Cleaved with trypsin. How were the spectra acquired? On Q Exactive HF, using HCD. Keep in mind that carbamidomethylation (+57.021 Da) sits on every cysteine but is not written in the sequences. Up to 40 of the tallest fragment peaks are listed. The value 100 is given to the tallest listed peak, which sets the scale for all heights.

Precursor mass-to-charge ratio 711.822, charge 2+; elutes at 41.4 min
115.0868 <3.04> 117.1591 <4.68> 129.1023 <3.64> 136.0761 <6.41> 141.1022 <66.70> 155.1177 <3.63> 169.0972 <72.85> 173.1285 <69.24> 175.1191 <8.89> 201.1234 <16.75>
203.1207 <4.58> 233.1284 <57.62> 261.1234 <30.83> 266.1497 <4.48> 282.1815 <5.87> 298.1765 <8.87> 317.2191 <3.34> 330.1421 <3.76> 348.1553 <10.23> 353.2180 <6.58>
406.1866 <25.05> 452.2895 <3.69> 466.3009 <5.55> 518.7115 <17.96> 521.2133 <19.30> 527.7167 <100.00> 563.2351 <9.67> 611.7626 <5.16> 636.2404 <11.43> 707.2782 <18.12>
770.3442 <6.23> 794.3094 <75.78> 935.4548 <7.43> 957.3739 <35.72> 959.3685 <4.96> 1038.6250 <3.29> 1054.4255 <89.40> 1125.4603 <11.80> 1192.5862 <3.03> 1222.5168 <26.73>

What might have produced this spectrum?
{"SIPAPYSADDCAR": 0.99}

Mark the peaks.
175.1191: y(1)+
406.1866: y(3)+
521.2133: y(4)+
636.2404: y(5)+
707.2782: y(6)+
794.3094: y(7)+
957.3739: y(8)+
1054.4255: y(9)+
527.7167: y(9)++
1125.4603: y(10)+
563.2351: y(10)++
1222.5168: y(11)+
611.7626: y(11)++
201.1234: b(2)+
298.1765: b(3)+
518.7115: y(9)-H2O++
173.1285: a(2)+
141.1022: int. PA-CO
169.0972: int. PA
233.1284: int. PY-CO
261.1234: int. PY
266.1497: int. PAP
282.1815: int. IPA
330.1421: int. PYS-H2O
348.1553: int. PYS
136.0761: immonium Y

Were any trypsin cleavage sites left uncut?
No, none.